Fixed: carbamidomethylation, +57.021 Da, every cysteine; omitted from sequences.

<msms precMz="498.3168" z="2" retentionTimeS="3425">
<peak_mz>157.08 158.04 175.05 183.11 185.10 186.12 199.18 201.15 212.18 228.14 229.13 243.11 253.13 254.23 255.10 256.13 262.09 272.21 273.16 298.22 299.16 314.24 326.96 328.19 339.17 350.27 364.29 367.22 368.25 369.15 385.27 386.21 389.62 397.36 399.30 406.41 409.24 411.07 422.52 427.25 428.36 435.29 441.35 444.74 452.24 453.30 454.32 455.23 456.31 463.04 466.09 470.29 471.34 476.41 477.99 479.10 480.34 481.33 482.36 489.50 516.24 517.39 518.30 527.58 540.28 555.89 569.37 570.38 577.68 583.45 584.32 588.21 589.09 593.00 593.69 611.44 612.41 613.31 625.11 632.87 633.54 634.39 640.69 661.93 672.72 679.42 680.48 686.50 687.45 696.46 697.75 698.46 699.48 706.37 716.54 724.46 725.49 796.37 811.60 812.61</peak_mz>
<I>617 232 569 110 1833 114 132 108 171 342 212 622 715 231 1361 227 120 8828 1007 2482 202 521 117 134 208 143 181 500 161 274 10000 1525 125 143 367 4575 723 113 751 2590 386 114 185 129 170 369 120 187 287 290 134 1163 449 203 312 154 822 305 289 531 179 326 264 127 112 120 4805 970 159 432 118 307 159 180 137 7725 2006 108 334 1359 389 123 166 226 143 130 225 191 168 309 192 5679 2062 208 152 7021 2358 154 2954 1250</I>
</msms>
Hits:
* ALIEAILPR (confidence 99%)
Calculated mass: 994.6175 Da
Precursor mass error: +1.5 ppm
Matched intensity: 80%
Cleavages seen: 6 of 8
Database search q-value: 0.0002
Neutral mass: 994.619 Da
Peak labels: 175.05: y1 +R; 272.21: y2 +P; 385.27: y3 +L; 569.37: y5 +AI; 698.46: y6 +E; 811.60: y7 +I; 406.41: y7(2+); 185.10: b2 +AL; 298.22: b3 +I; 427.25: b4 +E; 611.44: b6 +AI; 724.46: b7 +L; 255.10: y2-NH3; 367.22: y3-H2O; 680.48: y6-H2O; 409.24: b4-H2O; 706.37: b7-H2O; 399.30: a4; 470.29: a5; 696.46: a7; 480.34: b5-H2O or y4-H2O; 386.21: y3 isotope; 428.36: b4 isotope; 570.38: y5 isotope; 612.41: b6 isotope; 699.48: y6 isotope; 725.49: b7 isotope; 812.61: y7 isotope

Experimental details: Species: Cutibacterium granulosum DSM 20700. Enzyme used for proteolysis: trypsin. Spectra were acquired by CID fragmentation; the instrument was Orbitrap Fusion Lumos. Fragment m/z values are accurate only to about 0.5.